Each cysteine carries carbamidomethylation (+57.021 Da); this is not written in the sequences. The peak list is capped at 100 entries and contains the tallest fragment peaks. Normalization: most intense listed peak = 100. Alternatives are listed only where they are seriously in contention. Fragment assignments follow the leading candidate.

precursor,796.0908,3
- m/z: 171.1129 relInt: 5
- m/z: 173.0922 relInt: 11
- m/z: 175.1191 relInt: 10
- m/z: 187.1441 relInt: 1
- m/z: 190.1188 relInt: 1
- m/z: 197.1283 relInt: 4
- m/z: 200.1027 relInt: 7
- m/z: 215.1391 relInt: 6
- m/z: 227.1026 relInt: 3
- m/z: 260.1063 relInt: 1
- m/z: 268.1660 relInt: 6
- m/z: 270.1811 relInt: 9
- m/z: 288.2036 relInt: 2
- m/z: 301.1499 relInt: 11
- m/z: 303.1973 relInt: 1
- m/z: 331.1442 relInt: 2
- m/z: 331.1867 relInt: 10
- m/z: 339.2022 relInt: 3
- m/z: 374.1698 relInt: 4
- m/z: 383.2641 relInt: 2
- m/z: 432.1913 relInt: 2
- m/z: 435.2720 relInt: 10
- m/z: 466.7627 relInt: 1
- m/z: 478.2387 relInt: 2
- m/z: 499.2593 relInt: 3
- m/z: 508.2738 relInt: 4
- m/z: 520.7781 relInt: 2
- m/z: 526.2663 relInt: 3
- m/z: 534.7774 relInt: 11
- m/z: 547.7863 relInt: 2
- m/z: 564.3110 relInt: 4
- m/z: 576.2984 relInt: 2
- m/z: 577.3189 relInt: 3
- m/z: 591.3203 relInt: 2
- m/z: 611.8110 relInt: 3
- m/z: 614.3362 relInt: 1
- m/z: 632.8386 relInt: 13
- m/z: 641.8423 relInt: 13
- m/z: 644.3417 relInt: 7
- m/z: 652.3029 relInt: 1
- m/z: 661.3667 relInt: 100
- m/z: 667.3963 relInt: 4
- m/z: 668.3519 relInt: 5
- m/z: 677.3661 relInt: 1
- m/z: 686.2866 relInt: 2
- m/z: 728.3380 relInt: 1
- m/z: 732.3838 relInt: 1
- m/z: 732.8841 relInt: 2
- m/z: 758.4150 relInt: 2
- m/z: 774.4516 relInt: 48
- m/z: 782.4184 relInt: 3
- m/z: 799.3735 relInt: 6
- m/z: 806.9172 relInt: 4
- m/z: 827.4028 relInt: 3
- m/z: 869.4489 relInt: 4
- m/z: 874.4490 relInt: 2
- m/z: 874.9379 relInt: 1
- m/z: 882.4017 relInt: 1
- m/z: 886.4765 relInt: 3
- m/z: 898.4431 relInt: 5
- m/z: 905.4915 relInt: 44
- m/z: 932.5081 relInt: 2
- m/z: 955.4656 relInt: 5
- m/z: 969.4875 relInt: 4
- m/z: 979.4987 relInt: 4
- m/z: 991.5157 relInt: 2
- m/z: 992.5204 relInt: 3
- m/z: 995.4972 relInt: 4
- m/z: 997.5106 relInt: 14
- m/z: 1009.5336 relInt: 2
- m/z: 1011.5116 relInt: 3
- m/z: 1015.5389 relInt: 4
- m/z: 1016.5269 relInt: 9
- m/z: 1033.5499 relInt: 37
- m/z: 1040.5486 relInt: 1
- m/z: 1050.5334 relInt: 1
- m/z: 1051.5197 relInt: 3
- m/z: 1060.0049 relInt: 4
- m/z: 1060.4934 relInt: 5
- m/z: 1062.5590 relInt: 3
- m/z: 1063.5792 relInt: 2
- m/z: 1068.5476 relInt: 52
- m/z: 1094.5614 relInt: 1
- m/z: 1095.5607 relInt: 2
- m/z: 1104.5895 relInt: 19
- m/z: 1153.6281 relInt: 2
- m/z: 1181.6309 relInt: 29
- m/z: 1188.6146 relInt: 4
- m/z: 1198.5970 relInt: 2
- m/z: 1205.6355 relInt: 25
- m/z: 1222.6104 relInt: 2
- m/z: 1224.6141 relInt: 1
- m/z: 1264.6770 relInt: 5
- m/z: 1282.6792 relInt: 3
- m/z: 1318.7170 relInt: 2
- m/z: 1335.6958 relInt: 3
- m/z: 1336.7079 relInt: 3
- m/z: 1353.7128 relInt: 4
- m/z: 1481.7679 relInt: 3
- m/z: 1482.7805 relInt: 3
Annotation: -
Best hit: unassigned

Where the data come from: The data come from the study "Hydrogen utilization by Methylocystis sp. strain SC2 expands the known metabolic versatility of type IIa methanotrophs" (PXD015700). The sample comes from Methylocystis hydrogenophila. Sample conditions: strain: SC2; material: cells. Proteins were subjected to digestion with trypsin. Measurements were performed with Q Exactive as the instrument.